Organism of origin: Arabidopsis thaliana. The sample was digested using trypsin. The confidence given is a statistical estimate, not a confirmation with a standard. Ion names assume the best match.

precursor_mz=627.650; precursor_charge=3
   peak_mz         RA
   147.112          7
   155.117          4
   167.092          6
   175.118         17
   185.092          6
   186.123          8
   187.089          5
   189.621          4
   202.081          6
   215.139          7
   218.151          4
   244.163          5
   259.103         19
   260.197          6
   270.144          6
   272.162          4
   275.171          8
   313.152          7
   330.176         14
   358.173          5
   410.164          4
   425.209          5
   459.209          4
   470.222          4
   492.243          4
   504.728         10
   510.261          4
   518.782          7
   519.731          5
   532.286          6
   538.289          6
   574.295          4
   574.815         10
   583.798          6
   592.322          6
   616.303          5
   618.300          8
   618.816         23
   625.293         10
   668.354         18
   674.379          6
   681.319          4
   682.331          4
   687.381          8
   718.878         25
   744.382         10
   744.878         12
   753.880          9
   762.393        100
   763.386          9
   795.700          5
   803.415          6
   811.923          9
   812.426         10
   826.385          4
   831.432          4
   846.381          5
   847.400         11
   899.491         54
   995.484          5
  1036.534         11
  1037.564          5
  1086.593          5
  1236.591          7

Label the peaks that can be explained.
175.118 -> y1 +R | 674.379 -> y6 | 899.491 -> y8 +PQ | 1036.534 -> y9 +H | 518.782 -> y9²⁺ | 618.816 -> y11²⁺ +AE | 668.354 -> y12²⁺ +V | 718.878 -> y13²⁺ +T | 762.393 -> y14²⁺ +S | 811.923 -> y15²⁺ +V | 259.103 -> b3 +GSN | 358.173 -> b4 +V | 510.261 -> y9-NH3²⁺ | 574.295 -> y10-H2O²⁺ | 753.880 -> y14-NH3²⁺ | 803.415 -> y15-NH3²⁺ | 330.176 -> a4 | 202.081 -> internal-SN | 272.162 -> internal-TVA | 812.426 -> y15²⁺ iso1

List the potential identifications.
1) GSNVSTVAEHPQGEILSR	probable

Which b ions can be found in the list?
b3 and b4.